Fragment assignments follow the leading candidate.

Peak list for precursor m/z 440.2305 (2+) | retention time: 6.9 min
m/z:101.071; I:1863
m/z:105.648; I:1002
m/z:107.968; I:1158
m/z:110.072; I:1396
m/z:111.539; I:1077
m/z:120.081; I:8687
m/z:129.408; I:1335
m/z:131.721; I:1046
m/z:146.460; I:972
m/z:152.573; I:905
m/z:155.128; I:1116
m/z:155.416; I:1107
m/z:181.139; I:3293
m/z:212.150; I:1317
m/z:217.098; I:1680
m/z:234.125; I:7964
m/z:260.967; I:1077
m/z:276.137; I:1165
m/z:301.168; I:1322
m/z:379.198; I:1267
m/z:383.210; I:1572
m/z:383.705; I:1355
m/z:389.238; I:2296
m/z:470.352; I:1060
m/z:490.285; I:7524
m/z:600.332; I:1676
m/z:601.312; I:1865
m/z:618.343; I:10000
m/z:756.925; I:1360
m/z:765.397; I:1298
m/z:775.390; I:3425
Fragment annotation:
181.14: y1
389.24: y3
490.29: y4
618.34: y5
383.21: y6++
301.17: y2-NH3
600.33: y5-H2O
601.31: y5-NH3
234.13: a2
276.14: internal-FQ
101.07: immonium Q
110.07: immonium H
120.08: immonium F
Match: NFQTAHR[+6.0201]
Assignment confidence: 0.99
Alternatives: none
Mods: a heavy SILAC label on R7
Elemental formula: C31[13C]6H56N14O11
Monoisotopic mass: 878.4454 Da
Precursor error: +1.2 ppm
Intensity explained: 68%
Backbone bonds with an ion: 5 of 6
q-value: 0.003
Measured neutral mass: 878.446 Da

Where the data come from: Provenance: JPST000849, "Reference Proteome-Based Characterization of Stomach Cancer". Sample from Homo sapiens. Recorded for this sample: strain: MKN-74; material: cells; health: stomach cancer; fraction: fraction 7. The protein sample was treated with trypsin for digestion. How were the spectra acquired? On Q Exactive, using HCD.